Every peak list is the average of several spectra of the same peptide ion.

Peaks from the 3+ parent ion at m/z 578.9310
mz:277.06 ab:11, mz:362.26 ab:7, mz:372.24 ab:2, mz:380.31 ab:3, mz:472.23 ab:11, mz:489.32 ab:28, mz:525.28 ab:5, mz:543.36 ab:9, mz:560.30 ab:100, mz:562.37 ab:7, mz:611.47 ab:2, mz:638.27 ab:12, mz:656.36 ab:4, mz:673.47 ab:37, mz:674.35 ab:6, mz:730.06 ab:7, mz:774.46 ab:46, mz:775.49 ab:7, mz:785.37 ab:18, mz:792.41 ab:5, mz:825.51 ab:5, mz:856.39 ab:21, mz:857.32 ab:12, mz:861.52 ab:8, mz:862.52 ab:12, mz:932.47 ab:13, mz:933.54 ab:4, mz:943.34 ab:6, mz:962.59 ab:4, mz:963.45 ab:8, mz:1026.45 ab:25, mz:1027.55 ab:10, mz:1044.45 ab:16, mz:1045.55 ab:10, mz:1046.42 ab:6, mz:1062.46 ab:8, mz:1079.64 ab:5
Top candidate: EM[Oxidation]LEHM[Oxidation]ASTLAQGER (prob. 0.99)
Modifications: oxidation on M2 and oxidation on M6; Chemical formula: C69H115N21O27S2; Calculated monoisotopic mass: 1733.7713 Da; Bonds covered: 8 of 14; Protein's organism: Escherichia coli; Order not fixed by the main ion series: E1-M2, L3-H5, Q12-R15
What each peak is:
- b(2), 277.06
- a(3), 362.26
- b(3)-H2O, 372.24
- y(4)-NH3 or b(8)-H2O++, 472.23
- y(4), 489.32
- y(5)-NH3, 543.36
- y(5), 560.30
- b(5)-H2O, 638.27
- y(6) or y(12)++, 673.47
- y(13)++, 730.06
- y(7), 774.46
- y(7) M+1, 775.49
- b(6)-H2O, 785.37
- b(7)-H2O, 856.39
- b(7)-H2O M+1, 857.32
- y(8), 861.52
- y(9), 932.47
- y(9) M+1, 933.54
- b(8)-H2O, 943.34
- b(9)-H2O, 1044.45
- b(9)-H2O M+1, 1045.55
- b(9), 1062.46
- y(10), 1079.64

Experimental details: The sample is from Escherichia coli. The fragments were produced by HCD. Fragment m/z values are accurate only to about 0.5.